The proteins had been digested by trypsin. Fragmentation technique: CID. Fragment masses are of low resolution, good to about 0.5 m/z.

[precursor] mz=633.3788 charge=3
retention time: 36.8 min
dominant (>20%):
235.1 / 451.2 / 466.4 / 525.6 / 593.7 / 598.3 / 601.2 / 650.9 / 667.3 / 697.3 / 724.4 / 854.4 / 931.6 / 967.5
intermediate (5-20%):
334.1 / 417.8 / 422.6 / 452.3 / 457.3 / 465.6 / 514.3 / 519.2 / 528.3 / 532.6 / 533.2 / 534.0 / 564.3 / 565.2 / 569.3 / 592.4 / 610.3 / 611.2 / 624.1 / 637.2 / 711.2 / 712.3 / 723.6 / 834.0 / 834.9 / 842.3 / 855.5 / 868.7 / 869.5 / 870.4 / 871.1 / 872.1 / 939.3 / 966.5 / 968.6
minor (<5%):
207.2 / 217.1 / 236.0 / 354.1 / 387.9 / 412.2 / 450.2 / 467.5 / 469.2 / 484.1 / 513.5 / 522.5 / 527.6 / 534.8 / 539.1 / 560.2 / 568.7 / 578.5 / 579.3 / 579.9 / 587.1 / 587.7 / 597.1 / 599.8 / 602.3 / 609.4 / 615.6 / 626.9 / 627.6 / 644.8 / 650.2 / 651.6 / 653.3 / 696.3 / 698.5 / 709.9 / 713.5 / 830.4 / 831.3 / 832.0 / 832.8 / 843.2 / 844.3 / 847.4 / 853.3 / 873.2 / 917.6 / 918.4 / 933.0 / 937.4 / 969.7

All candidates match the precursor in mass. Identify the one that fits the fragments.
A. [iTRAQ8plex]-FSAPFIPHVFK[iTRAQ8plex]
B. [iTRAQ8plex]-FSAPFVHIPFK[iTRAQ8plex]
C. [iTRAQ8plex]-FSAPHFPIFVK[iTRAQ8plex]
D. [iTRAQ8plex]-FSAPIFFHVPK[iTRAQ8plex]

Chosen: A ([iTRAQ8plex]-FSAPFIPHVFK[iTRAQ8plex]). b and y ions matched to peaks: 18 for A, 12 for B, 12 for C and 10 for D.

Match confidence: 0.99
Fragment ions: 417.8 (y4++) | 451.2 (y1) | 466.4 (y5++) | 598.3 (y2) | 601.2 (b8++) | 610.3 (b3) | 611.2 (b3 isotope) | 650.9 (b9++) | 697.3 (y3) | 698.5 (y3 isotope) | 854.4 (b5) | 855.5 (b5 isotope) | 931.6 (y5) | 967.5 (b6) | 968.6 (b6 isotope)